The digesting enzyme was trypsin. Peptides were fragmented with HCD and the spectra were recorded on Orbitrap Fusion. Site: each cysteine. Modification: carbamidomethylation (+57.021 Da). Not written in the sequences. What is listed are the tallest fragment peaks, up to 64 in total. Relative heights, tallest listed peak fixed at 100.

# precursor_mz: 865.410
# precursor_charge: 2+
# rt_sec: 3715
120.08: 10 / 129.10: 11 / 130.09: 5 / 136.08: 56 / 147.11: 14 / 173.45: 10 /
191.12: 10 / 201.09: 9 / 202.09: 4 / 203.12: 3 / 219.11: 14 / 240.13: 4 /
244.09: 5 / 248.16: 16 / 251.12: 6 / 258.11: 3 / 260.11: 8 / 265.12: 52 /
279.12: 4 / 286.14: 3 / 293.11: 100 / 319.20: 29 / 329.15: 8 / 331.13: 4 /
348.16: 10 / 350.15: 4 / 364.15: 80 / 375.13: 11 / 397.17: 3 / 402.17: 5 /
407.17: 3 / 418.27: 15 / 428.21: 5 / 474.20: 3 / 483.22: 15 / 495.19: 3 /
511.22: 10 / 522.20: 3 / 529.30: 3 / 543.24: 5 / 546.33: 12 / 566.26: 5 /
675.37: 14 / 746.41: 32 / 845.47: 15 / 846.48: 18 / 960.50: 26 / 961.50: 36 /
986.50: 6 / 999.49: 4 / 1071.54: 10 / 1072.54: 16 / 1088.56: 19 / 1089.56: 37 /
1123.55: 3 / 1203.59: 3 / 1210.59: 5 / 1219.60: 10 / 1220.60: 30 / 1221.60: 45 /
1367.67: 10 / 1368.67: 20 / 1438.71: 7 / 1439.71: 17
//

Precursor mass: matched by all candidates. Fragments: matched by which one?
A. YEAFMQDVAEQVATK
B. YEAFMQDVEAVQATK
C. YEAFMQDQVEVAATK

(A)
Match counts for b and y ions: 14 for A, 12 for B and 10 for C.

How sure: 99%
Explained peaks:
120.08 → F immonium
129.10 → y1-18
130.09 → y1-17
136.08 → Y immonium
147.11 → y1
191.12 → internal AF-28
201.09 → internal EA
219.11 → internal AF
244.09 → internal QD
248.16 → y2
251.12 → internal FM-28
258.11 → internal EQ
260.11 → internal MQ
265.12 → a2
279.12 → internal FM
286.14 → internal DVA
293.11 → b2
319.20 → y3
329.15 → internal AEQ
348.16 → internal EAF
350.15 → internal AFM
364.15 → b3
407.17 → internal FMQ
418.27 → y4
428.21 → internal VAEQ
474.20 → internal MQDV
483.22 → a4
511.22 → b4
529.30 → y5-17
546.33 → y5
675.37 → y6
746.41 → y7
845.47 → y8
960.50 → y9
1071.54 → y10-17
1088.56 → y10
1219.60 → y11
Another precursor seems to contribute: DMQFSHSDYFSLVR (2+), giving b3 375.13, b4 522.20, y8 986.50, y9 1123.55, y10 1210.59